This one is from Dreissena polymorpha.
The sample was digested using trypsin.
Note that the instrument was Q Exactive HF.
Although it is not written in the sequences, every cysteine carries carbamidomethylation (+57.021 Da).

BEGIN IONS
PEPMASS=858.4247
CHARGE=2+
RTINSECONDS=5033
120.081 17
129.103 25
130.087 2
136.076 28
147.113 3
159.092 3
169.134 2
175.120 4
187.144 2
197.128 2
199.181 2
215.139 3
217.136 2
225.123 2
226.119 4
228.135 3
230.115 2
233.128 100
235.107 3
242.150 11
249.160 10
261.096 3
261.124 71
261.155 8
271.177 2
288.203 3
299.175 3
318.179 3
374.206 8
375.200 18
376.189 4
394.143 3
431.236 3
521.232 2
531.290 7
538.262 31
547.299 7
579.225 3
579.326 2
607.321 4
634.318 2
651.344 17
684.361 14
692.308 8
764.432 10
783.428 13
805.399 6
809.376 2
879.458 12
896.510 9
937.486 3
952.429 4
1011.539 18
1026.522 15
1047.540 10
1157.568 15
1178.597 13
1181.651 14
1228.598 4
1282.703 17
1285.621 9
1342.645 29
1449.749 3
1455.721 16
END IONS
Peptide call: PYLGGAMFDIIYGGNK (almost certain, 99%)
PTMs: none
Chemical formula: C80H118N18O22S
Monoisotopic mass: 1714.8389 Da
Backbone bonds with an ion: 14 of 15
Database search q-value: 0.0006
Species: Dreissena polymorpha
Order not fixed by the main ion series: P1-Y2
Ions assigned: [(120.081, "immonium F"), (129.103, "y1-H2O"), (130.087, "y1-NH3"), (136.076, "immonium Y"), (147.113, "y1"), (228.135, "int LGG"), (233.128, "a2"), (261.124, "b2"), (261.155, "y2"), (299.175, "int LGGA"), (318.179, "y3"), (374.206, "b3"), (375.200, "y4"), (376.189, "int FDI"), (394.143, "int MFD"), (431.236, "b4"), (521.232, "y5-NH3"), (538.262, "y5"), (634.318, "y6-NH3"), (651.344, "y6"), (764.432, "y7"), (879.458, "y8"), (952.429, "b9"), (1026.522, "y9"), (1157.568, "y10"), (1178.597, "b11"), (1228.598, "y11"), (1285.621, "y12"), (1342.645, "y13"), (1455.721, "b14")]